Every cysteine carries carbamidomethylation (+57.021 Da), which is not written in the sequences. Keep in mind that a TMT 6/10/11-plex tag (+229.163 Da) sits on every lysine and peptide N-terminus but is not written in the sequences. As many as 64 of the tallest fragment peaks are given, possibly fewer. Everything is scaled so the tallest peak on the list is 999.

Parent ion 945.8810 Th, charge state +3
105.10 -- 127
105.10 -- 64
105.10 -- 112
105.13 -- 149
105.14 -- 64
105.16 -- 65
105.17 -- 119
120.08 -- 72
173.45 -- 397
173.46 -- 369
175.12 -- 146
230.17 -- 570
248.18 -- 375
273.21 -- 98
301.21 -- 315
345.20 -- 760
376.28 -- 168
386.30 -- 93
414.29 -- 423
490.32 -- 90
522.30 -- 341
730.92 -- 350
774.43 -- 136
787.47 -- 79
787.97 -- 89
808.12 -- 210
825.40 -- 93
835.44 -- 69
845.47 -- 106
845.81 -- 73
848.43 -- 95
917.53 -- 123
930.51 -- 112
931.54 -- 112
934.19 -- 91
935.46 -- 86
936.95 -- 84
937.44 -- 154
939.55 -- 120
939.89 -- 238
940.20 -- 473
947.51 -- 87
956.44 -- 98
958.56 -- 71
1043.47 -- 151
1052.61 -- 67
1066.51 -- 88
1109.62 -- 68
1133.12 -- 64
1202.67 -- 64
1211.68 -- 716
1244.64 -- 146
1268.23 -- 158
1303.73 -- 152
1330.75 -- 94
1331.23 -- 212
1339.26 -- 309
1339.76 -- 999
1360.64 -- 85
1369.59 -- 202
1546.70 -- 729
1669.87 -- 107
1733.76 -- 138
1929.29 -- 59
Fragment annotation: 376.28 = y1; 490.32 = y3; 947.51 = y7; 1669.87 = y13; 835.44 = y13++; 1211.68 = y18++; 808.12 = y18+++; 1268.23 = y19++; 845.81 = y19+++; 301.21 = b1; 414.29 = b2; 1052.61 = b15++; 1109.62 = b16++; 1202.67 = y18-H2O++; 273.21 = a1; 386.30 = a2; 939.89 = precursor-H2O+++; 940.20 = precursor-NH3+++; 120.08 = imm F; 230.17 = tag ion
Candidates:
- ALPGQLKPFETLLSQNQGGK plus a sodium ion in place of a proton (+21.982 Da), site not determined - weak

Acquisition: organism=Homo sapiens. The digestion used trypsin. Spectra were recorded on Orbitrap Fusion using HCD fragmentation.